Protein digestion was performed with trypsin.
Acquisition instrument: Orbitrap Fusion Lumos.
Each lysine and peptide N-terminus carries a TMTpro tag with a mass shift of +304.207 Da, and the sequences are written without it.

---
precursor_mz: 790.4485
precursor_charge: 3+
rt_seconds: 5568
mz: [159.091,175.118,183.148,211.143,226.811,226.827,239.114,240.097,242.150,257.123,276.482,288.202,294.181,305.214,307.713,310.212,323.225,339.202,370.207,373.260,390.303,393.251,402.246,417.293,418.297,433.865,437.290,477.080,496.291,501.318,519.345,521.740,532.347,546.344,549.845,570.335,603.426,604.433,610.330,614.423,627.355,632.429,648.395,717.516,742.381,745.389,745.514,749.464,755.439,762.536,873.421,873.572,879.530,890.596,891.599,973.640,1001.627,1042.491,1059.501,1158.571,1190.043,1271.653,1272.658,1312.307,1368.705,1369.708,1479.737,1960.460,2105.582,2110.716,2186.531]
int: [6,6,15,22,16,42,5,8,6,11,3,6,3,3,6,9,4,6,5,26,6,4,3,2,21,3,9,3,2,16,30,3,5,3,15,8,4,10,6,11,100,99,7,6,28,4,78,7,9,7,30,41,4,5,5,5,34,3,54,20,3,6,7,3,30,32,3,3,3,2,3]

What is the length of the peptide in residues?
Length: 18 residues.

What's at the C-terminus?
The residue is arginine (R).

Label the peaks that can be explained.
159.091: imm W; 175.118: y_1; 183.148: internal-PL-28; 211.143: internal-PL; 242.150: internal-LQ; 257.123: internal-QQ; 288.202: y_2; 305.214: cleaved tag; 310.212: internal-PLV; 339.202: internal-QPL; 370.207: internal-LQQ; 390.303: a_1; 402.246: y_3; 418.297: b_1; 496.291: internal-PLVW; 519.345: b_2; 521.740: y_9-17^2; 570.335: y_5; 604.433: a_3; 610.330: y_6-17; 614.423: b_3-18; 627.355: y_6; 632.429: b_3; 717.516: a_4; 742.381: y_7; 745.514: b_4; 873.421: y_8; 873.572: b_5; 973.640: a_6; 1001.627: b_6; 1059.501: y_9; 1158.571: y_10; 1271.653: y_11; 1272.658: y_11 M+1; 1368.705: y_12; 1369.708: y_12 M+1; 1479.737: y_13-17

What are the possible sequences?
{"ITLLQQPLVWMDGPANLR": "99%"}

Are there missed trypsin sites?
No.

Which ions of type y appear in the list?
y1, y2, y3, y5, y6, y7, y8, y9, y10, y11 and y12.

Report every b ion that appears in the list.
b1, b2, b3, b4, b5 and b6.